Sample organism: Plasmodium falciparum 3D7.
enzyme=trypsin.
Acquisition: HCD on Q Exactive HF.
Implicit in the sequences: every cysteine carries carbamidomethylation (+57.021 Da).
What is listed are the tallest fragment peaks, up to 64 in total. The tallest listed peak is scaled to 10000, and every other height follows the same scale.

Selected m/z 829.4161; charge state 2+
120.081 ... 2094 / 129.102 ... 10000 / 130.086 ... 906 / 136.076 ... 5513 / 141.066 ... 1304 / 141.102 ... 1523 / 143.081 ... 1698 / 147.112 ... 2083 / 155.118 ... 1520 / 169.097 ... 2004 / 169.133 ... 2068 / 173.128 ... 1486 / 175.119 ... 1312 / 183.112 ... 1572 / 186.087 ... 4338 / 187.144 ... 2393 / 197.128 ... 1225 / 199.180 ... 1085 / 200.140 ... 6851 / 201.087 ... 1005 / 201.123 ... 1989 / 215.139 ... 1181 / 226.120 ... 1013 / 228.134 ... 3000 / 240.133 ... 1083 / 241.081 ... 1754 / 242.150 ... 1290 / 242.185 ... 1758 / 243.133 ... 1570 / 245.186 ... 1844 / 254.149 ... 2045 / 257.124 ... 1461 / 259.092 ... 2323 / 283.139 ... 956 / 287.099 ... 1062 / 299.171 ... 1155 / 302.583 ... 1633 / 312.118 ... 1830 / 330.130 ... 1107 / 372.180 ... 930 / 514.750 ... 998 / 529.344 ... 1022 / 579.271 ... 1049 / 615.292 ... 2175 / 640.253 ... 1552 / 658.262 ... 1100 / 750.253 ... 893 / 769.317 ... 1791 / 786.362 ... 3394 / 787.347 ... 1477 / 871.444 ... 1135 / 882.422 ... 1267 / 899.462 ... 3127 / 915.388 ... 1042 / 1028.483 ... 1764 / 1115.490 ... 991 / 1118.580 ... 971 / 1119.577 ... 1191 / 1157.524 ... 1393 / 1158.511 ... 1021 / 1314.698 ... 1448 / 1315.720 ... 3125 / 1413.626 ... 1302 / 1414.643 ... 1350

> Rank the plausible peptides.
1. IKEEDGNIEEAANIL: 99%

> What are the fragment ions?
242.185 [b2], 245.186 [y2], 514.750 [b9++], 579.271 [b10++], 615.292 [b5], 786.362 [b7], 871.444 [a8], 882.422 [b8-NH3], 899.462 [b8], 1028.483 [b9], 1157.524 [b10], 1413.626 [b13]

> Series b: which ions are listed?
b2, b5, b7, b8, b9, b10 and b13.

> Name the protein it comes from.
26S proteasome regulatory subunit p55, putative (PF3D7_1017900, Q8IJM0), residues 157 to 171.